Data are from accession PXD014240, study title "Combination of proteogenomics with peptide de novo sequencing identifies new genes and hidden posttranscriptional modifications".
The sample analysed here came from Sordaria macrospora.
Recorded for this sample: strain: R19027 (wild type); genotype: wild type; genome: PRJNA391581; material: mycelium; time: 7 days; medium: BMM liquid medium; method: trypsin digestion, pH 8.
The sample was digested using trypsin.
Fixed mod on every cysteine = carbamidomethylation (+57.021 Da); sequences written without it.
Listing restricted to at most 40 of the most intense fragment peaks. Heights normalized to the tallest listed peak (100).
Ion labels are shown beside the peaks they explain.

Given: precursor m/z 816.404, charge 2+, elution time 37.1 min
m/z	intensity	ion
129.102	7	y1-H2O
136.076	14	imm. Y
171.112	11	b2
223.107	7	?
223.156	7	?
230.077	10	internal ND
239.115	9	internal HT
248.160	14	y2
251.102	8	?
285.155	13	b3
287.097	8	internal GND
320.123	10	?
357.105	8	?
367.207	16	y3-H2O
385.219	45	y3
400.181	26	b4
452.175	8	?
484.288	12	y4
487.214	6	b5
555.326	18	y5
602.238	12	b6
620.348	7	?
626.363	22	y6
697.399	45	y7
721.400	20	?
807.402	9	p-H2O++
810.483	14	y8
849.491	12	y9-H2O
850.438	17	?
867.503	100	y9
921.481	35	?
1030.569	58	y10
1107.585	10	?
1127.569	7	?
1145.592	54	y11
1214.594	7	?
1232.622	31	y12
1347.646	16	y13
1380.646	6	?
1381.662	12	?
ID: LGNDSN(deam)YGLAAAVHTK
Match probability: 99%
PTMs: deamidation on N6; Molecular formula: C70H110N20O25; Calculated monoisotopic mass: 1630.7951 Da; Matched intensity: 78%; Cleavages seen: 13 of 15; Stretches of unproven order: L1-G2, T15-K16